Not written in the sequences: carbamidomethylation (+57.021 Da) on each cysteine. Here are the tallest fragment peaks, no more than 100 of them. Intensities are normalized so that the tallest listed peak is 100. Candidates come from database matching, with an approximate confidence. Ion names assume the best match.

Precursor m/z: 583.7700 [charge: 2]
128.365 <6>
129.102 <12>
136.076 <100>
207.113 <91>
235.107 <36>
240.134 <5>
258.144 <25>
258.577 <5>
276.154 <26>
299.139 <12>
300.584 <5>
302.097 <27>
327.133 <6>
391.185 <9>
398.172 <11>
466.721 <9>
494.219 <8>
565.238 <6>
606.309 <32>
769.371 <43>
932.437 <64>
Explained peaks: y2 at 276.15, y3 at 391.19, y5 at 606.31, y6 at 769.37, y7 at 932.44, y7(2+) at 466.72, b2 at 235.11, b3 at 398.17, y1-H2O at 129.10, y2-H2O at 258.14, a2 at 207.11, internal YY-CO at 299.14, internal YY at 327.13, immonium Y at 136.08
Proposed peptide: AYYYSKDEK
Confidence: confident, 99%
PTMs: none
Formula: C54H75N11O18
Calculated monoisotopic mass: 1165.5292 Da
Error: -3.2 ppm
Order not shown by the fragments: A1-Y2, S5-K6, E8-K9

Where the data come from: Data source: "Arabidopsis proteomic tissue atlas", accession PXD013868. The sample was sourced from Arabidopsis thaliana. Atlas of the proteome and phosphoproteome of 30 tissues of Arabidopsis thaliana Col-0, with protein complex profiling by size-exclusion chromatography in leaf, flower and root, and a seed protein chase experiment with cycloheximide or MG132 over 8 to 24 h. Each sample was deeply fractionated offline, so runs are fractions of samples. The sample: strain: Columbia-0; genotype: wild type. The digest was prepared with trypsin. Spectra from Q Exactive HF, fragmentation method HCD.